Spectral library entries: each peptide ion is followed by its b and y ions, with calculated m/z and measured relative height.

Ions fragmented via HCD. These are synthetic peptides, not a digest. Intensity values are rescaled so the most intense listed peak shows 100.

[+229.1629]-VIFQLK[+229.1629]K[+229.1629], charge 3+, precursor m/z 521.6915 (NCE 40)
329.24 [100] [b1]
617.92 [89] [y6(2+)]
561.38 [69] [y5(2+)]
442.32 [60] [b2]
376.28 [55] [y1]
717.45 [43] [b4]
589.39 [33] [b3]
830.53 [23] [b5]
487.84 [22] [y4(2+)]
733.53 [20] [y2]
846.62 [20] [y3]
594.40 [15] [b6(2+)]
423.81 [14] [y3(2+)]
974.68 [13] [y4]
1121.74 [12] [y5]
367.27 [9] [y2(2+)]

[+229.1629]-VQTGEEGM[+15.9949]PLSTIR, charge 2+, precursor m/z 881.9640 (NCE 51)
175.12 [100] [y1]
329.24 [96] [b1]
457.30 [58] [b2]
744.41 [42] [b5]
615.37 [34] [b4]
930.47 [29] [b7]
288.20 [27] [y2]
558.34 [23] [b3]
686.42 [16] [y6]
389.25 [14] [y3]
476.28 [10] [y4]
589.37 [2] [y5]

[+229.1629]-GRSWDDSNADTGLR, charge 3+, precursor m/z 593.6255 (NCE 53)
175.12 [100] [y1]
446.27 [51] [y4]
222.15 [37] [b2(2+)]
473.73 [33] [b6(2+)]
416.22 [29] [b5(2+)]
287.19 [17] [b1]
345.22 [15] [y3]
265.67 [10] [b3(2+)]
574.27 [9] [b8(2+)]
517.25 [7] [b7(2+)]
288.20 [6] [y2]
561.30 [5] [y5]
358.71 [3] [b4(2+)]
443.29 [3] [b2]
530.32 [2] [b3]
632.34 [2] [y6]
667.30 [2] [b10(2+)]
831.43 [2] [b5]
833.41 [2] [y8]
946.46 [2] [b6]
609.79 [1] [b9(2+)]
716.40 [1] [b4]

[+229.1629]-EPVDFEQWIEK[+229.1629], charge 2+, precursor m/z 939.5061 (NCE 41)
359.21 [100] [b1]
670.36 [73] [b4]
376.28 [50] [y1]
505.32 [40] [y2]
618.40 [25] [y3]
456.27 [21] [b2]
946.47 [21] [b6]
804.48 [20] [y4]
1074.53 [20] [b7]
817.43 [16] [b5]
555.33 [12] [b3]
932.54 [7] [y5]
1208.65 [6] [y7]
1260.61 [4] [b8]
1519.80 [4] [y10]
1061.58 [3] [y6]
1323.68 [2] [y8]
1373.69 [1] [b9]
1502.74 [1] [b10]

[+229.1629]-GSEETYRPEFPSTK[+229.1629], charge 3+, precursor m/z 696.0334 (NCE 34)
661.41 [100] [y4]
526.76 [74] [b7(2+)]
639.81 [61] [b9(2+)]
1034.57 [54] [y7]
808.48 [40] [y5]
632.31 [37] [b4]
727.90 [35] [y10(2+)]
733.36 [32] [b5]
792.42 [25] [y11(2+)]
376.28 [23] [y1]
503.27 [21] [b3]
896.42 [19] [b6]
331.21 [18] [y4(2+)]
564.36 [16] [y3]
477.32 [14] [y2]
713.35 [12] [b10(2+)]
677.37 [11] [y9(2+)]
287.19 [9] [b1]
404.74 [9] [y5(2+)]
856.94 [7] [y12(2+)]
900.45 [7] [y13(2+)]
374.22 [4] [b2]
855.91 [4] [b13(2+)]
937.52 [4] [y6]
517.79 [2] [y7(2+)]
575.29 [2] [b8(2+)]

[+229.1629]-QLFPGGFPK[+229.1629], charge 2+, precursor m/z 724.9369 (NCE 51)
358.23 [100] [b1]
473.33 [31] [y2]
471.31 [24] [b2]
376.28 [13] [y1]
618.38 [5] [b3]
734.44 [2] [y5]
620.40 [1] [y3]
831.49 [1] [y6]

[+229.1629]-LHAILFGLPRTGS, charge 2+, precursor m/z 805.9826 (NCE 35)
1268.71 [100] [y12]
343.25 [95] [b1]
1131.65 [80] [y11]
551.35 [69] [b3]
1060.61 [63] [y10]
480.31 [62] [b2]
947.53 [62] [y9]
664.43 [46] [b4]
834.45 [43] [y8]
517.27 [30] [y5]
687.38 [30] [y7]
981.61 [30] [b7]
777.52 [28] [b5]
1094.69 [25] [b8]
491.31 [19] [b7(2+)]
924.59 [17] [b6]
634.86 [15] [y12(2+)]
674.43 [13] [b10(2+)]
753.46 [9] [b12(2+)]
630.36 [6] [y6]
724.95 [4] [b11(2+)]
462.80 [2] [b6(2+)]
420.22 [1] [y4]

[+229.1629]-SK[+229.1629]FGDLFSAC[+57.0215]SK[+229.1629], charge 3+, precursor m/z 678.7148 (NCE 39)
497.29 [100] [b5(2+)]
553.83 [20] [b6(2+)]
781.41 [19] [y5]
376.28 [18] [y1]
463.31 [18] [y2]
623.34 [17] [y3]
627.37 [17] [b7(2+)]
694.38 [13] [y4]
670.88 [12] [b8(2+)]
1041.56 [8] [y7]
928.48 [7] [y6]
993.58 [7] [b5]
706.40 [6] [b9(2+)]
312.17 [3] [y3(2+)]
337.73 [3] [b2(2+)]
411.27 [3] [b3(2+)]
317.20 [2] [b1]
439.78 [2] [b4(2+)]
859.47 [2] [y11(2+)]
1106.66 [2] [b6]
674.46 [1] [b2]
1213.61 [1] [y9]
1253.73 [1] [b7]

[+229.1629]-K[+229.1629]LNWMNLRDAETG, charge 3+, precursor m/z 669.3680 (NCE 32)
407.78 [100] [b3(2+)]
623.36 [76] [b6(2+)]
566.34 [55] [b5(2+)]
500.82 [53] [b4(2+)]
177.09 [45] [y2]
294.22 [42] [b1(2+)]
350.76 [42] [b2(2+)]
1006.46 [39] [y9]
875.42 [37] [y8]
679.90 [32] [b7(2+)]
915.51 [26] [b11(2+)]
1192.54 [26] [y10]
587.43 [16] [b1]
1306.58 [16] [y11]
761.38 [11] [y7]
814.56 [11] [b3]
648.29 [8] [y6]
700.51 [8] [b2]
1419.67 [8] [y12]

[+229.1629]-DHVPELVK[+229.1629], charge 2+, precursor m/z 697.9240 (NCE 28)
814.52 [100] [y5]
581.32 [91] [b3]
482.26 [27] [b2]
345.20 [18] [b1]
376.28 [18] [y1]
1050.65 [9] [y7]

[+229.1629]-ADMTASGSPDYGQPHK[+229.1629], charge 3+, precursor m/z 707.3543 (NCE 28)
610.39 [100] [y3]
305.70 [79] [y3(2+)]
950.45 [51] [b8]
479.77 [43] [y6(2+)]
585.81 [29] [y8(2+)]
1162.52 [29] [b10]
376.28 [20] [y1]
719.36 [15] [b5]
513.33 [14] [y2]
795.47 [13] [y5]
1510.67 [13] [b13]
257.17 [11] [y2(2+)]
806.39 [10] [b6]
398.24 [9] [y5(2+)]
863.41 [9] [b7]
416.23 [8] [b2]
648.32 [7] [b4]
1382.61 [7] [b12]
1170.61 [6] [y8]
547.27 [4] [b3]
657.84 [4] [y10(2+)]
852.91 [4] [y14(2+)]
1325.59 [4] [b11]
369.73 [3] [y4(2+)]
629.32 [3] [y9(2+)]
872.89 [3] [b15(2+)]
958.53 [3] [y6]
301.21 [2] [b1]
738.45 [2] [y4]
1073.56 [2] [y7]
910.43 [1] [y15(2+)]

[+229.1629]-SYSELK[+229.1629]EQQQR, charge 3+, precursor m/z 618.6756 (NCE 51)
175.12 [100] [y1]
696.34 [83] [b4]
317.20 [54] [b1]
567.30 [40] [b3]
480.27 [34] [b2]
809.42 [28] [b5]
559.29 [26] [y4]
303.18 [15] [y2]
583.84 [12] [b6(2+)]
431.24 [11] [y3]
688.34 [11] [y5]
648.37 [5] [b7(2+)]
523.30 [2] [y6(2+)]
1045.60 [2] [y6]